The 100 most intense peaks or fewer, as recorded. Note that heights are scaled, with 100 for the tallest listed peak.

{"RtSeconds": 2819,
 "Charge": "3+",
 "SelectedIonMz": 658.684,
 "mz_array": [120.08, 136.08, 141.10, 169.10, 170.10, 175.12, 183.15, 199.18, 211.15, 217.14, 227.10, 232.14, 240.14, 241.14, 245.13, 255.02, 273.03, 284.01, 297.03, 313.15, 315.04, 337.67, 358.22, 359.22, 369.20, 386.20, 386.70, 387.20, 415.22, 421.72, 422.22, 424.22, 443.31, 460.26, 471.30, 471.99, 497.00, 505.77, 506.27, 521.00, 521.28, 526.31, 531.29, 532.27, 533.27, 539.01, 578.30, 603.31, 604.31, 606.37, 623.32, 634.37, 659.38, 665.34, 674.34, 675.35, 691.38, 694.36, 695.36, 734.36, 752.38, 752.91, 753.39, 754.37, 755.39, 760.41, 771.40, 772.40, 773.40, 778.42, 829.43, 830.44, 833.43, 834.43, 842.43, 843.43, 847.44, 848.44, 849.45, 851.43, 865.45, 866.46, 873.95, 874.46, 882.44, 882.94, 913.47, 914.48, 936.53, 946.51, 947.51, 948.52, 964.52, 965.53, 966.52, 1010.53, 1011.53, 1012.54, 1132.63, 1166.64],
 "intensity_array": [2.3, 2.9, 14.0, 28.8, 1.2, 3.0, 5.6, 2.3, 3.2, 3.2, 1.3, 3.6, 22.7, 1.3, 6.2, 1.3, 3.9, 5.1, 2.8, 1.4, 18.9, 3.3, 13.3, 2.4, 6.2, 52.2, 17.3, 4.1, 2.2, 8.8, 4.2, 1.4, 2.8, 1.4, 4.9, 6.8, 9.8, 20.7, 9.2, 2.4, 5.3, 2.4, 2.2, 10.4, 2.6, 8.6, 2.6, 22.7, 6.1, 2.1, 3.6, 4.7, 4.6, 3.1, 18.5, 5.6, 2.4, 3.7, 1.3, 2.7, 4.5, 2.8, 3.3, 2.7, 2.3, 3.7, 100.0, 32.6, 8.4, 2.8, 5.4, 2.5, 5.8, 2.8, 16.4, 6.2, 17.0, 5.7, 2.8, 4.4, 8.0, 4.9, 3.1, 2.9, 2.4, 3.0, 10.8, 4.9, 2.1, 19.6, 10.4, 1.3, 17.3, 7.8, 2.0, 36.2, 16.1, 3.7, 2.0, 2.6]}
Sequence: IPFLYGSSVPAAPAAYHGR
Assignment confidence: probable, 95%
Mods: none
Molecular formula: C93H136N24O24
Matched intensity: 84%
Cleavages seen: 17 of 18
From protein: Sterile alpha motif domain-containing protein 7 (SAMD7, Q7Z3H4)
Protein positions: 124-142
Organism: Homo sapiens
Residues the ladder does not order: I1-P2
Peak assignments: 120.08 [imm(F)], 136.08 [imm(Y)], 141.10 [int PA-CO], 169.10 [int PA], 170.10 [int PA 13C], 175.12 [y(1)], 183.15 [a(2)], 211.15 [b(2)], 217.14 [int PF-CO], 232.14 [y(2)], 240.14 [int PAA], 241.14 [int PAA 13C], 245.13 [int PF], 337.67 [y(6)++], 358.22 [b(3)], 359.22 [b(3) 13C], 369.20 [y(3)], 386.20 [y(7)++], 386.70 [y(7)++ 13C], 387.20 [y(7)++ 13C2], 421.72 [y(8)++], 422.22 [y(8)++ 13C], 424.22 [int FLY], 443.31 [a(4)], 471.30 [b(4)], 505.77 [y(10)++], 506.27 [y(10)++ 13C], 521.28 [int PFLY], 532.27 [y(4)], 533.27 [y(4) 13C], 578.30 [int PFLYG], 603.31 [y(5)], 604.31 [y(5) 13C], 606.37 [a(5)], 634.37 [b(5)], 665.34 [int PFLYGS], 674.34 [y(6)], 675.35 [y(6) 13C], 691.38 [b(6)], 752.38 [y(15)++], 754.37 [y(7)-NH3], 760.41 [b(7)-H2O], 771.40 [y(7)], 772.40 [y(7) 13C], 773.40 [y(7) 13C2], 778.42 [b(7)], 842.43 [y(8)], 843.43 [y(8) 13C], 847.44 [b(8)-H2O], 848.44 [b(8)-H2O 13C], 849.45 [b(8)-H2O 13C2], 865.45 [b(8)], 866.46 [b(8) 13C], 873.95 [y(17)-NH3++], 874.46 [y(17)-NH3++ 13C], 913.47 [y(9)], 914.48 [y(9) 13C], 936.53 [a(9)], 946.51 [b(9)-H2O], 947.51 [b(9)-H2O 13C], 948.52 [b(9)-H2O 13C2], 964.52 [b(9)], 965.53 [b(9) 13C], 1010.53 [y(10)], 1011.53 [y(10) 13C], 1012.54 [y(10) 13C2]

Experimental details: The biological source of the sample is Homo sapiens. Fragmentation was carried out by HCD.